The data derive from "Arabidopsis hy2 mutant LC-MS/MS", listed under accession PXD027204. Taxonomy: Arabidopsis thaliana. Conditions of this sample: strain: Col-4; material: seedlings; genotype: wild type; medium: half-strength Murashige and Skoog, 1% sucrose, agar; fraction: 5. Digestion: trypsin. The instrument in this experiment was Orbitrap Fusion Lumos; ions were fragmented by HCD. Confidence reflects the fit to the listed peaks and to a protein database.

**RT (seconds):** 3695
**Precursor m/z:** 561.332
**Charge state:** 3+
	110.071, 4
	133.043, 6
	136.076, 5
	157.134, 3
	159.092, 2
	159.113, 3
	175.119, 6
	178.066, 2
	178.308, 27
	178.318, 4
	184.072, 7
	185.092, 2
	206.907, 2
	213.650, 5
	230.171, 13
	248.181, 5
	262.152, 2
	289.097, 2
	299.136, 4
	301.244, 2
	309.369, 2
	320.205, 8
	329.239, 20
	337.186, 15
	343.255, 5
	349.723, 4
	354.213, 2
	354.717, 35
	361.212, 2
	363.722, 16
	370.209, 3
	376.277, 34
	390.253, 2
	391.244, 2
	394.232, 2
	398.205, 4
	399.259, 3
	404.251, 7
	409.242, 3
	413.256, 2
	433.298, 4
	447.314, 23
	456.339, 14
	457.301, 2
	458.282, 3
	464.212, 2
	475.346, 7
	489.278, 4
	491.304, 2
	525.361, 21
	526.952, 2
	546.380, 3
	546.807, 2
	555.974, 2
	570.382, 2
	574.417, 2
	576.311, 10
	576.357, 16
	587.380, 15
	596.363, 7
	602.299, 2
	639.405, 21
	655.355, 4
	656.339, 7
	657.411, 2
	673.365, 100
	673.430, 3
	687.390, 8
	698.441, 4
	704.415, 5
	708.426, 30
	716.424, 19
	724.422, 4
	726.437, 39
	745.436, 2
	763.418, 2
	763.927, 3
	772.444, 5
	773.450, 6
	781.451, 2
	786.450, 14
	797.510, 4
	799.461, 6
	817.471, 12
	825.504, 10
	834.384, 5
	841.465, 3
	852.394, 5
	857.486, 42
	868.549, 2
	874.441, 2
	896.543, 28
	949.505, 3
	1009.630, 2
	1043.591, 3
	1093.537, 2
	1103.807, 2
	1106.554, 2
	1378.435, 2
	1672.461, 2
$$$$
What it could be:
#1 [TMT6plex]-VPVNSVAIPSNVTR, probability 0.99
Monoisotopic mass: 1680.9726 Da | Share of listed intensity explained: 49% | Bond coverage: 10 of 13 | Neutral mass: 1680.974 Da
Fragment ions:
- 673.365: y6
- 857.486: y8
- 726.437: b5
- 708.426: b5-H2O
- 896.543: b7
- 525.361: b3
- 639.405: b4
- 329.239: b1
- 337.186: y6 2+
- 786.450: y7
- 230.171: intact tag
- 825.504: b6
- 576.311: y5
- 656.339: y6-NH3
- 175.119: y1
- 398.205: PVNS internal
- 655.355: y6-H2O
- 299.136: PSN internal
- 489.278: y4
- 698.441: a5
- 797.510: a6
- 1043.591: y10
- 1009.630: b8
- 301.244: a1
- 868.549: a7
- 185.092: PS internal
Probably mixed in: [TMT6plex]-LLMETC[Carbamidomethyl]QEAK[TMT6plex] [z=3] - y1 376.277, y2 447.314, b2 456.339, y3 576.357, b3 587.380, y4 704.415, b4 716.424, b5 817.471